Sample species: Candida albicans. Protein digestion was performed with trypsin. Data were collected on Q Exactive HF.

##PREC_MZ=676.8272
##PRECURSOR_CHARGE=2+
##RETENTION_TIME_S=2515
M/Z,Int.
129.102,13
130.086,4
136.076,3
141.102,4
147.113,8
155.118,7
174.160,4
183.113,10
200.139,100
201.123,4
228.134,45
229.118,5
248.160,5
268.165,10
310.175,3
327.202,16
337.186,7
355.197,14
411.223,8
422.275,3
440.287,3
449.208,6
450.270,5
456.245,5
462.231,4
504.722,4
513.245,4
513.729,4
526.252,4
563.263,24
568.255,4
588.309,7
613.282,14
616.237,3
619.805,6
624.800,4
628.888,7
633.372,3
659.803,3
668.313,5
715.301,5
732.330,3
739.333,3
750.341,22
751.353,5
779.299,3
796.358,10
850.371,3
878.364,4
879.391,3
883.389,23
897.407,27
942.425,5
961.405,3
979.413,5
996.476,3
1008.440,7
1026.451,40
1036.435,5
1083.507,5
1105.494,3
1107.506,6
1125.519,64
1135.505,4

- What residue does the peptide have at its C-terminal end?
  Lysine [K].

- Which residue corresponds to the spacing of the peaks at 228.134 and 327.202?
  Delta = 99.068; match: valine (V) (residue mass 99.068).

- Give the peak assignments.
  m/z 147.113: y(1) +K
m/z 248.160: y(2) +T
m/z 411.223: y(3) +Y
m/z 526.252: y(4) +D
m/z 613.282: y(5) +S
m/z 750.341: y(6) +H
m/z 897.407: y(7) +F
m/z 449.208: y(7)^2+
m/z 1026.451: y(8) +E
m/z 513.729: y(8)^2+
m/z 1125.519: y(9) +V
m/z 563.263: y(9)^2+
m/z 619.805: y(10)^2+ +I
m/z 228.134: b(2) +NI
m/z 327.202: b(3) +V
m/z 456.245: b(4) +E
m/z 942.425: b(8)
m/z 1105.494: b(9) +Y
m/z 129.102: y(1)-H2O
m/z 130.086: y(1)-NH3
m/z 732.330: y(6)-H2O
m/z 879.391: y(7)-H2O
m/z 1008.440: y(8)-H2O
m/z 504.722: y(8)-H2O^2+
m/z 1107.506: y(9)-H2O
m/z 310.175: b(3)-NH3
m/z 200.139: a(2)
m/z 668.313: prec-NH3^2+
m/z 201.123: internal-VE-CO
m/z 229.118: internal-VE
m/z 513.245: internal-VEFH
m/z 136.076: Y immonium

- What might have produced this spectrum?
  NIVEFHSDYTK
Est. probability: 99%